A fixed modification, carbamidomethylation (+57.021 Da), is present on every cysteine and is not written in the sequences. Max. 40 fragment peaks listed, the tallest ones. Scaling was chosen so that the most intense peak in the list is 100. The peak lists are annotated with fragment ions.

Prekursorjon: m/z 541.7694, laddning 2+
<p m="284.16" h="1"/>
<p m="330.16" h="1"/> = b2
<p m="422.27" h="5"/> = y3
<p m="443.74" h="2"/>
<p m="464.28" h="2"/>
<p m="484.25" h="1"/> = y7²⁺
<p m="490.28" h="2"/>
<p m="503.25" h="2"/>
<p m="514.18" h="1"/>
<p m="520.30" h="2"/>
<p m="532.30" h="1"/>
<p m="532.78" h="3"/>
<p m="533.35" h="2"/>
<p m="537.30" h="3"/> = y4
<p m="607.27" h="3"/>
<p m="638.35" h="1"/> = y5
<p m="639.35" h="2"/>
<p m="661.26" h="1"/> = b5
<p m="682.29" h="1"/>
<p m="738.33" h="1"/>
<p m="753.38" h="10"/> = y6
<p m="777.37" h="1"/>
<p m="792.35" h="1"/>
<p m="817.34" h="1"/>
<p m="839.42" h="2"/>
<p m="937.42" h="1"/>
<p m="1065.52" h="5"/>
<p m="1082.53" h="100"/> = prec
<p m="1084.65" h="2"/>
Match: DK[hydroxyisobutyryl]DTDKFK
Conf.: tentative

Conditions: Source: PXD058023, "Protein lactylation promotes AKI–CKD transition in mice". The sample was taken from Mus musculus. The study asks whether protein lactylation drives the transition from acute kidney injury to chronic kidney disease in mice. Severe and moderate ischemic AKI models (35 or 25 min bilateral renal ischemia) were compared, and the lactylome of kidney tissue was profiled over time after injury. Experimental condition: material: kidney. Protease used: trypsin. Which instrument? timsTOF Pro. Processing: isotope clusters collapsed and converted to charge 1; other peaks left as measured.